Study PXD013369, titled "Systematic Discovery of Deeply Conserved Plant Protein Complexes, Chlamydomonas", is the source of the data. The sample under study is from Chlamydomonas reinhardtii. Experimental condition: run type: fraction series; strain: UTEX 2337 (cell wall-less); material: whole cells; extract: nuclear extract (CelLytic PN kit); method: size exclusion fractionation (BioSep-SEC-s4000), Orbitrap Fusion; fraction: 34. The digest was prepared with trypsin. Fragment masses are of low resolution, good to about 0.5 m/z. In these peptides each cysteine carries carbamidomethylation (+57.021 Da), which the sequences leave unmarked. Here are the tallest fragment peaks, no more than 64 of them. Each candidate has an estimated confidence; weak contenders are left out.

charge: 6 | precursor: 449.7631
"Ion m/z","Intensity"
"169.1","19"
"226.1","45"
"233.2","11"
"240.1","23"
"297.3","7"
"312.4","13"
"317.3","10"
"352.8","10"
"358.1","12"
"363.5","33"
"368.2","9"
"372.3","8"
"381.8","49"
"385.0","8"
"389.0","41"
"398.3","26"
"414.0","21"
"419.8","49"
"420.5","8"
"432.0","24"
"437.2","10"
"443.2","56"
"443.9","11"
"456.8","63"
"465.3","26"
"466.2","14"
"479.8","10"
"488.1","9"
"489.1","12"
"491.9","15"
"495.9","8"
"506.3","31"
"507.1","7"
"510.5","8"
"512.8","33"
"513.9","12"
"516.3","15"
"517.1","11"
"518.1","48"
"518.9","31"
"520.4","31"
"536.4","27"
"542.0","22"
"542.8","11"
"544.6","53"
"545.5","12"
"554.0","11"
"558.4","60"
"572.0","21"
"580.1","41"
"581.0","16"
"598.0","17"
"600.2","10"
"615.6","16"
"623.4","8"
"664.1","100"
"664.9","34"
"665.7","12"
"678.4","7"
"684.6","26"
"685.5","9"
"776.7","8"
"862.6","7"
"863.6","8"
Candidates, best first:
  PAAPKPAAAKPAAPQPAAPKPAAPKPGPK (confidence 99%)
Calculated mass: 2692.5541 Da | Mass error: -7.1 ppm | Intensity explained: 52% | Backbone bonds with an ion: 15 of 28 | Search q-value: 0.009 | Source protein: Uncharacterized protein (CHLRE_06g285401v5, A0A2K3DPX1) | Residues: 149-177 | Species: Chlamydomonas reinhardtii
Peak assignments:
169.1	b2
226.1	y2-H2O
233.2	b5^2
240.1	b3
312.4	y6^2
317.3	b7^2
352.8	b8^2
398.3	y4
432.0	y9^2
443.2	y14^3
456.8	b15^3
465.3	b5
495.9	y10^2
512.8	b17^3
518.1	y16^3
536.4	b12^2 or b18^3
542.0	y17^3
544.6	y11^2
572.0	b13^2
580.1	y12^2
598.0	y19^3
623.4	y6
664.1	y14^2
684.6	b15^2
776.7	y16^2
862.6	y9